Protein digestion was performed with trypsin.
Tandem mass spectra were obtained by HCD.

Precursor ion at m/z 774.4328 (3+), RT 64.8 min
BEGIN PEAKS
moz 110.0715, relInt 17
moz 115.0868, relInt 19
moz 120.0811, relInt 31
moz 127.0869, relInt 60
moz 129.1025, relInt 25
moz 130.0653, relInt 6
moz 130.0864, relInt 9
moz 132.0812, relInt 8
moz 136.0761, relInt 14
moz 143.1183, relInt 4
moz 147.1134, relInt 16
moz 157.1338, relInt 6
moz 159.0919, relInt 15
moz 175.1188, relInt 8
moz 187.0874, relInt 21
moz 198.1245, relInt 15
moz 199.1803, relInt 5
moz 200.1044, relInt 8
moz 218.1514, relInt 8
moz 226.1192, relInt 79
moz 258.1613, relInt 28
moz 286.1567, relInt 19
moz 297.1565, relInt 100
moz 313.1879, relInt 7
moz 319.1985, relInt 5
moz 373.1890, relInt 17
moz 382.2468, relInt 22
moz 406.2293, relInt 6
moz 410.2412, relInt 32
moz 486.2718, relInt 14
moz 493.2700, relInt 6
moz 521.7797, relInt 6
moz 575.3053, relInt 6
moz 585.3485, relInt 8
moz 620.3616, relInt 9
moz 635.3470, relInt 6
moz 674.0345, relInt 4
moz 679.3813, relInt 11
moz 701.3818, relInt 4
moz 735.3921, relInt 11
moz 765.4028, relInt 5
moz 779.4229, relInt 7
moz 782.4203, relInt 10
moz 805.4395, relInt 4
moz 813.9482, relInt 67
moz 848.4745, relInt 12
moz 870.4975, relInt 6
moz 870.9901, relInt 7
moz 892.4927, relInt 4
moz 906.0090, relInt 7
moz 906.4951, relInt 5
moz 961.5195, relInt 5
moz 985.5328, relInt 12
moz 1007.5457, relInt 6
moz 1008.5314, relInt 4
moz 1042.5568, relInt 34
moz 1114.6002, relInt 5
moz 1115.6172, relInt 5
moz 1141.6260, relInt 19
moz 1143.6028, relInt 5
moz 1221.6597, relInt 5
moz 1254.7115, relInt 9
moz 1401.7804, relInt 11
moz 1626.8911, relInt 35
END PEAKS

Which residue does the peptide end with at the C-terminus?
The residue is lysine (K).

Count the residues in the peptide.
It has 21 residues.

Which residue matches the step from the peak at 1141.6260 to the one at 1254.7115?
gap=113.0855; residue=leucine or isoleucine (L/I); residue mass=113.0841

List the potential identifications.
VWPQAIPQFLVGHLDTLSTAK
P(correct): 90%

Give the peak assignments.
147.1134 (y1), 218.1514 (y2), 319.1985 (y3), 406.2293 (y4), 620.3616 (y6), 735.3921 (y7), 848.4745 (y8), 985.5328 (y9), 493.2700 (y9++), 1042.5568 (y10), 521.7797 (y10++), 1141.6260 (y11), 1254.7115 (y12), 1401.7804 (y13), 1626.8911 (y15), 813.9482 (y15++), 870.4975 (y16++), 906.0090 (y17++), 679.3813 (y19+++), 286.1567 (b2), 129.1025 (y1-H2O), 130.0864 (y1-NH3), 805.4395 (y15-NH3++), 961.5195 (y18-NH3++), 258.1613 (a2), 198.1245 (internal-PQ-CO), 200.1044 (internal-QA), 226.1192 (internal-PQ), 297.1565 (internal-PQA), 313.1879 (internal-QAI), 373.1890 (internal-PQF), 410.2412 (internal-PQAI), 486.2718 (internal-IPQF), 110.0715 (immonium H), 120.0811 (immonium F), 159.0919 (immonium W)